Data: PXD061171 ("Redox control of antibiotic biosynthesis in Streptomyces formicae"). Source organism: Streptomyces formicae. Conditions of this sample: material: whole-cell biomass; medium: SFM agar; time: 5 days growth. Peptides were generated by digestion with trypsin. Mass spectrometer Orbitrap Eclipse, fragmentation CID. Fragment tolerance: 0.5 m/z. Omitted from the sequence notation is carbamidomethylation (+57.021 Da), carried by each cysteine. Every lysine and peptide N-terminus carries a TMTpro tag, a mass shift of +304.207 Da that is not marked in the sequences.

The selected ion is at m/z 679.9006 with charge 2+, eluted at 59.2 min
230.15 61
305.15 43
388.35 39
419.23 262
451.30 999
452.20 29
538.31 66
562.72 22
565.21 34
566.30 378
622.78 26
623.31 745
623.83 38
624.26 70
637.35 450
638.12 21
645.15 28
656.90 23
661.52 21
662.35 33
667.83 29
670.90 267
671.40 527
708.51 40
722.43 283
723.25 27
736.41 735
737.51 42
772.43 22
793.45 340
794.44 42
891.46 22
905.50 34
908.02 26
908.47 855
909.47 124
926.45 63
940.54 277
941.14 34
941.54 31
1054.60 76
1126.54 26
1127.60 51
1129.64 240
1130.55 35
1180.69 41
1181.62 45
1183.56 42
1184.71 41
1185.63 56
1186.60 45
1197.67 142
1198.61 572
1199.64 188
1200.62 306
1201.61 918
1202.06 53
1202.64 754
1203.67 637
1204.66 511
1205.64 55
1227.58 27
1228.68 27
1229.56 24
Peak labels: 451.30 [y1], 623.31 [y3], 722.43 [y4], 793.45 [y5], 940.54 [y6], 419.23 [b1], 637.35 [b3], 736.41 [b4], 908.47 [b6], 891.46 [b6-NH3], 538.31 [a2], 566.30 [y2 or b2], 670.90 [precursor-H2O++], 452.20 [y1 M+1], 723.25 [y4 M+1], 737.51 [b4 M+1], 794.44 [y5 M+1], 909.47 [b6 M+1]
Plausible peptides:
#1 NFAVGDK	confident, 99%
Mods: only the fixed ones
Calculated mass: 1357.7851 Da
Precursor mass error: +1.1 ppm
Share of listed intensity explained: 49%
Backbone bonds with an ion: 5 of 6
Protein: Phenylalanine--tRNA ligase beta subunit (pheT, A0A291Q3X9)
Species: Streptomyces formicae
Observed mass: 1357.787 Da
Stretches of unproven order: G5-D6